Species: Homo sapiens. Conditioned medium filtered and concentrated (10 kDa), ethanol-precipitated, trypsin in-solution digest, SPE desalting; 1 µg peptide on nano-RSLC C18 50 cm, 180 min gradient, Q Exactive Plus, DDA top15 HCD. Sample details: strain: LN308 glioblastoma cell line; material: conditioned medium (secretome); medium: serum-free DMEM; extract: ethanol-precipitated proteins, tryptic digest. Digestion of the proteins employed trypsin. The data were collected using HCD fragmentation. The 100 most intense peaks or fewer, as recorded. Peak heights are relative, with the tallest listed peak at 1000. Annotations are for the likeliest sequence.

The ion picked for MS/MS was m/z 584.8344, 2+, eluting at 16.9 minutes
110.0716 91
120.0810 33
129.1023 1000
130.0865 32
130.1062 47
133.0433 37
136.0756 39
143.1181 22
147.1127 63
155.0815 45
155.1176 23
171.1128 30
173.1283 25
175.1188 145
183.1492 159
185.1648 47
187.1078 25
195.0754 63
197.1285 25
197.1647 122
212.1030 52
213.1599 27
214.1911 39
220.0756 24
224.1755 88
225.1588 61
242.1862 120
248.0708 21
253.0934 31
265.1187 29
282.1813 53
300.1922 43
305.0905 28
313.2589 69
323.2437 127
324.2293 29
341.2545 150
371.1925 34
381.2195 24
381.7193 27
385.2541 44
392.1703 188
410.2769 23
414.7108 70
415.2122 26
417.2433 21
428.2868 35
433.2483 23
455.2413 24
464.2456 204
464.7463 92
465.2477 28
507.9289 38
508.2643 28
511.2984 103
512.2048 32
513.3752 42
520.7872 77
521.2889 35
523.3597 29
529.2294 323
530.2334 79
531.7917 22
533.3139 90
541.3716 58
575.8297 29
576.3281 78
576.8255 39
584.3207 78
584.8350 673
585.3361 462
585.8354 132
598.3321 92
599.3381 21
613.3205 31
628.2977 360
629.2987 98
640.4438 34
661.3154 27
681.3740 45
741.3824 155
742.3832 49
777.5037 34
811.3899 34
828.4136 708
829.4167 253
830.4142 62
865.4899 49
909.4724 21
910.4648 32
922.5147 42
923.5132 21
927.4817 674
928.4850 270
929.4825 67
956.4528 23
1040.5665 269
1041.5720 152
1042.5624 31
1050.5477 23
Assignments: 175.1188 is y1 +R; 392.1703 is y3 +GC[Carbamidomethyl]; 529.2294 is y4 +H; 628.2977 is y5 +V; 741.3824 is y6 +I; 371.1925 is y6^2; 828.4136 is y7 +S; 414.7108 is y7^2; 927.4817 is y8 +V; 464.2456 is y8^2; 1040.5665 is y9 +L; 520.7872 is y9^2; 242.1862 is b2 +KL; 341.2545 is b3 +V; 428.2868 is b4 +S; 541.3716 is b5 +I; 640.4438 is b6 +V; 777.5037 is b7 +H; 512.2048 is y4-NH3; 811.3899 is y7-NH3; 909.4724 is y8-H2O; 455.2413 is y8-H2O^2; 224.1755 is b2-H2O; 225.1588 is b2-NH3; 323.2437 is b3-H2O; 324.2293 is b3-NH3; 410.2769 is b4-H2O; 523.3597 is b5-H2O; 214.1911 is a2; 313.2589 is a3; 513.3752 is a5; 575.8297 is precursor-H2O^2; 584.8350 is precursor^2; 185.1648 is LV-CO internal; 187.1078 is VS internal; 213.1599 is LV internal; 282.1813 is LVS-H2O internal; 300.1922 is LVS internal; 110.0716 is imm. H; 133.0433 is imm. C(cam); 415.2122 is y7^2 iso1; 464.7463 is y8^2 iso1; 465.2477 is y8^2 iso2; 521.2889 is y9^2 iso1; 530.2334 is y4 iso1; 585.3361 is precursor^2 iso1; 585.8354 is precursor^2 iso2; 629.2987 is y5 iso1; 742.3832 is y6 iso1; 829.4167 is y7 iso1; 830.4142 is y7 iso2; 928.4850 is y8 iso1; 929.4825 is y8 iso2; 1041.5720 is y9 iso1
Best candidate: KLVSIVHGC[Carbamidomethyl]R (confidence 0.99)
PTMs: carbamidomethylation on C9; Elemental formula: C50H89N17O13S; Calculated monoisotopic mass: 1167.6546 Da; Cleavages seen: 8 of 9; From protein: Extended synaptotagmin-1 (ESYT1, Q9BSJ8); Position in protein: 987-996; Taxon: Homo sapiens; Order not fixed by the main ion series: G8-C9